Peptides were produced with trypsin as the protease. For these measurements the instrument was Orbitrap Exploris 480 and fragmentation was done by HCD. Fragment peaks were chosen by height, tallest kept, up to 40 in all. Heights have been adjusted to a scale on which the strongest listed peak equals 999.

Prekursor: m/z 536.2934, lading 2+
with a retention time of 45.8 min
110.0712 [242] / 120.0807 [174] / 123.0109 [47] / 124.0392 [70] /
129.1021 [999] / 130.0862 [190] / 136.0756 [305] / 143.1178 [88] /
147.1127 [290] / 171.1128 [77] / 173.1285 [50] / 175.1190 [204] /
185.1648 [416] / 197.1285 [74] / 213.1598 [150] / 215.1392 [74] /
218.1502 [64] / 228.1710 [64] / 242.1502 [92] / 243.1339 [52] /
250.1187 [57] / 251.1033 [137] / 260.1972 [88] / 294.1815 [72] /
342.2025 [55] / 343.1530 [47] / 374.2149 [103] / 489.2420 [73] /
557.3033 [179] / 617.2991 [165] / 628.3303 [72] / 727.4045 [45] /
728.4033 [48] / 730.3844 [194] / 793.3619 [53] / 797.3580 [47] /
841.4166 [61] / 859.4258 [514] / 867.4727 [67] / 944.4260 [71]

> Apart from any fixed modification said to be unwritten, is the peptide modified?
No, there is none to report.

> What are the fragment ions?
y1 175.1190
y3 374.2149
y4 489.2420
y5 617.2991
y6 730.3844
y7 859.4258
b2 213.1598
b3 342.2025
y7-H2O 841.4166
a2 185.1648

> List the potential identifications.
VIEIQDAQR
Estimated probability: 99%

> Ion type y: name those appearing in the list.
y1, y3, y4, y5, y6 and y7.

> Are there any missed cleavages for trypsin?
Missed sites: 0.

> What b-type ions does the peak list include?
b2 and b3.

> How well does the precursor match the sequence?
Theory gives m/z 536.2933; the error is then +0.2 ppm.